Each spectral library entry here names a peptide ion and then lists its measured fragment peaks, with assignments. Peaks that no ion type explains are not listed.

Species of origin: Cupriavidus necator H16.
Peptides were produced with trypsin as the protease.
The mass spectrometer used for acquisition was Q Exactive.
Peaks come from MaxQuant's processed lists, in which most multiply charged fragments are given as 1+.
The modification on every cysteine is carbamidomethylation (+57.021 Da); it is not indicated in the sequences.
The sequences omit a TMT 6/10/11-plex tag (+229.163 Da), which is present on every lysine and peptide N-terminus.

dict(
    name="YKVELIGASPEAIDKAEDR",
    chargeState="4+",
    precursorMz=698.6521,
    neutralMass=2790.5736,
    data=[(112.088, 15, "immonium R-NH3"), (136.077, 33, "immonium Y"), (158.094, 17, "y1-NH3"), (175.120, 158, "y1"), (199.109, 12, "internal-PE-CO"), (227.104, 20, "internal-PE"), (230.172, 135, "tag ion"), (273.121, 13, "y2-NH3"), (290.148, 71, "y2"), (298.142, 19, "internal-PEA"), (393.236, 14, "b1"), (558.348, 15, "internal-KAE"), (673.376, 16, "internal-DKAE"), (722.501, 17, "a2"), (750.496, 40, "b2"), (821.570, 37, "a3"), (847.488, 150, "y5"), (849.565, 27, "b3"), (950.614, 45, "a4"), (962.514, 23, "y6"), (978.608, 225, "b4"), (1063.697, 43, "a5"), (1075.598, 17, "y7"), (1091.692, 164, "b5"), (1146.637, 62, "y8"), (1176.781, 29, "a6"), (1204.776, 92, "b6"), (1261.797, 110, "b7"), (1304.839, 15, "a8"), (1332.834, 89, "b8"), (1372.732, 74, "y10"), (1391.873, 16, "a9"), (1401.853, 31, "b9-H2O"), (1419.866, 107, "b9"), (1459.753, 35, "y11"), (1530.802, 16, "y12"), (1587.823, 97, "y13"), (1645.963, 50, "b11"), (1700.906, 38, "y14"), (1717.001, 19, "b12"), (1813.997, 23, "y15"), (1943.034, 12, "y16"), (1945.108, 19, "b14"), (2502.454, 25, "b17"), (2791.591, 999, "precursor")]
)
Probability: 99%

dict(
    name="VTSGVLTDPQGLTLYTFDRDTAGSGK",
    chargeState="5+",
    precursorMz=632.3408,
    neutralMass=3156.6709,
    data=[(101.072, 136, "immonium Q"), (120.082, 799, "immonium F"), (136.077, 567, "immonium Y"), (226.120, 328, "internal-PQ"), (230.172, 657, "tag ion"), (283.142, 230, "internal-PQG"), (329.240, 210, "b1"), (376.278, 740, "y1"), (433.300, 643, "y2"), (574.342, 698, "b4"), (577.352, 187, "y4"), (645.413, 239, "a5"), (673.411, 999, "b5"), (786.502, 199, "b6"), (984.561, 118, "b8-H2O"), (1002.571, 267, "b8"), (1020.569, 281, "y8"), (1282.665, 277, "y10"), (1383.713, 596, "y11"), (1528.768, 134, "y12-H2O"), (1546.776, 653, "y12"), (1659.858, 247, "y13"), (1760.907, 370, "y14"), (1931.010, 381, "y16")]
)
Probability: 99%

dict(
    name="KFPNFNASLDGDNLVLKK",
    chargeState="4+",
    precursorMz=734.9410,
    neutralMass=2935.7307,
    data=[(120.082, 122, "immonium F"), (230.171, 268, "tag ion"), (376.278, 234, "y1"), (587.432, 31, "b1"), (706.505, 86, "a2"), (730.448, 58, "y9++"), (846.621, 105, "y3"), (917.601, 38, "a4"), (945.596, 151, "b4"), (945.689, 34, "y4"), (1064.672, 102, "a5"), (1092.664, 73, "b5"), (1172.825, 145, "y6"), (1178.714, 28, "a6"), (1206.708, 208, "b6"), (1249.751, 29, "a7"), (1277.744, 115, "b7"), (1344.867, 122, "y8"), (1346.760, 39, "b8-H2O"), (1364.777, 108, "b8"), (1477.867, 29, "b9"), (1572.979, 49, "y10"), (1575.871, 41, "b10-NH3"), (1592.888, 101, "b10"), (1731.048, 48, "y12"), (1764.934, 75, "b12"), (1878.979, 77, "b13"), (2936.750, 999, "precursor")]
)
Probability: 99%

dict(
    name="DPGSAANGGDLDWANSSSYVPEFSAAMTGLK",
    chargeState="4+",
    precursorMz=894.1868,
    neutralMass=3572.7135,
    data=[(102.056, 83, "immonium E"), (104.054, 104, "immonium M"), (120.082, 344, "immonium F"), (136.077, 401, "immonium Y"), (159.093, 909, "immonium W"), (186.089, 81, "internal-AN"), (197.130, 66, "internal-VP"), (199.109, 169, "internal-PE-CO"), (201.125, 101, "internal-DL-CO"), (202.084, 155, "internal-NS"), (227.104, 430, "internal-PE"), (229.120, 73, "internal-DL"), (230.172, 527, "tag ion"), (302.116, 65, "internal-DW"), (344.122, 83, "internal-NGGD"), (345.200, 528, "b1"), (372.171, 73, "internal-WAN"), (374.173, 206, "internal-PEF"), (376.278, 970, "y1"), (461.206, 88, "internal-PEFS"), (489.363, 372, "y2"), (499.275, 63, "b3"), (546.384, 999, "y3"), (568.295, 67, "b4-H2O"), (586.308, 164, "b4"), (603.281, 107, "internal-PEFSAA"), (629.350, 70, "a5"), (647.432, 770, "y4"), (657.342, 361, "b5"), (728.381, 395, "b6"), (778.472, 455, "y5"), (842.423, 288, "b7"), (849.510, 295, "y6"), (920.547, 75, "y7"), (1007.576, 88, "y8"), (1054.467, 205, "b10-NH3"), (1071.495, 531, "b10"), (1154.641, 64, "y9"), (1184.581, 81, "b11"), (1282.576, 68, "b12-NH3"), (1299.607, 859, "b12"), (1362.729, 124, "y11-H2O"), (1380.745, 443, "y11"), (1485.678, 146, "b13")]
)
Probability: 99%

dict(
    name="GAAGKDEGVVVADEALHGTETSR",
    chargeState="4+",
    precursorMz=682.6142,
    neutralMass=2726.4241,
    data=[(102.056, 132, "immonium E"), (110.072, 773, "immonium H"), (112.088, 49, "immonium R-NH3"), (143.119, 55, "internal-VA-CO"), (158.093, 85, "y1-NH3"), (159.077, 40, "internal-GT"), (171.114, 46, "internal-VA"), (175.120, 229, "y1"), (187.072, 59, "internal-EG"), (195.089, 65, "internal-HG"), (230.171, 397, "tag ion"), (245.078, 65, "internal-DE"), (251.151, 54, "internal-LH"), (262.152, 57, "y2"), (286.141, 52, "internal-EGV"), (287.196, 52, "b1"), (322.188, 79, "internal-ALH"), (363.199, 80, "y3"), (450.733, 42, "y8++"), (593.290, 121, "y5"), (650.312, 739, "y6"), (769.363, 106, "y7-H2O"), (787.371, 965, "y7"), (843.548, 52, "b5"), (900.450, 124, "y8"), (958.575, 262, "b6"), (971.035, 42, "b16++"), (1082.526, 55, "y10-H2O"), (1087.617, 129, "b7"), (1144.640, 517, "b8"), (1215.560, 65, "y11"), (1215.713, 284, "a9"), (1243.708, 999, "b9"), (1286.595, 97, "y12"), (1314.784, 92, "a10"), (1342.776, 936, "b10"), (1441.845, 440, "b11"), (1512.883, 190, "b12"), (1627.910, 822, "b13"), (1728.957, 56, "a14"), (1756.952, 593, "b14"), (1827.988, 389, "b15"), (2727.446, 385, "precursor")]
)
Probability: 99%